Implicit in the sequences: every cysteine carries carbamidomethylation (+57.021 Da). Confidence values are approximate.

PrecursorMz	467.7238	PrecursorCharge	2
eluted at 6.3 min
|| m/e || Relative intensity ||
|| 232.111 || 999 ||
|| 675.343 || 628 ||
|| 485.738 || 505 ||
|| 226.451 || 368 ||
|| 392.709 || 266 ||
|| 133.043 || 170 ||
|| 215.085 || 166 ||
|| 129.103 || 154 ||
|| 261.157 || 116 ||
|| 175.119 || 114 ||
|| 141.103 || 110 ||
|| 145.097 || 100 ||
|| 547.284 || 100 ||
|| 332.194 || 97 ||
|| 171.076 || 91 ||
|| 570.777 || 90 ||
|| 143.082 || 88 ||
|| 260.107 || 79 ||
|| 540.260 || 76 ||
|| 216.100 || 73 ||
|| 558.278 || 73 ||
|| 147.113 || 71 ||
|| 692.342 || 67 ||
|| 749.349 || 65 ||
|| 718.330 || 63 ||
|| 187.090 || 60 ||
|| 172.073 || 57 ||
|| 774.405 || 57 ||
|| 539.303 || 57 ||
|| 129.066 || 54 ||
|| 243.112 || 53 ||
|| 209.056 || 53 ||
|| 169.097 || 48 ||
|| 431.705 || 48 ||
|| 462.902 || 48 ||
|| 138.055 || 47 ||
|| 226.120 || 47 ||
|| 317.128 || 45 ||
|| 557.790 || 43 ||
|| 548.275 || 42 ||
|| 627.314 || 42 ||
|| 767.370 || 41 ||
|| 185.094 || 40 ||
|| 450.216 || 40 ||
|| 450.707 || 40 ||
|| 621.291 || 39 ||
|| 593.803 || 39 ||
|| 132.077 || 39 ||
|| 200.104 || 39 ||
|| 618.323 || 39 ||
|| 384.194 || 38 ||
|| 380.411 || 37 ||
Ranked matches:
  CVGASQANK: 99%
Chemical formula: C36H63N13O14S | Calculated monoisotopic mass: 933.4338 Da | Precursor error: -0.8 ppm | Cleavages seen: 7 of 8 | Source protein: Collagen alpha-3(VI) chain (COL6A3, P12111) | Protein positions: 775-783 | Precursor neutral mass: 933.433 Da | Order taken from the database: S5-Q6
Peak assignments:
internal GA 129.066
y(1)-H2O 129.103
a(1) 133.043
y(1) 147.113
internal QA 200.104
internal SQ 216.100
a(2) 232.111
b(2) 260.107
y(2) 261.157
b(3) 317.128
y(3) 332.194
y(5) 547.284
y(6) 618.323
y(7) 675.343
y(8) 774.405

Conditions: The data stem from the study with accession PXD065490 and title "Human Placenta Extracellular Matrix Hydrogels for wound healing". Derived from Homo sapiens. For digestion, trypsin was used. Source instrument: Orbitrap Exploris 480.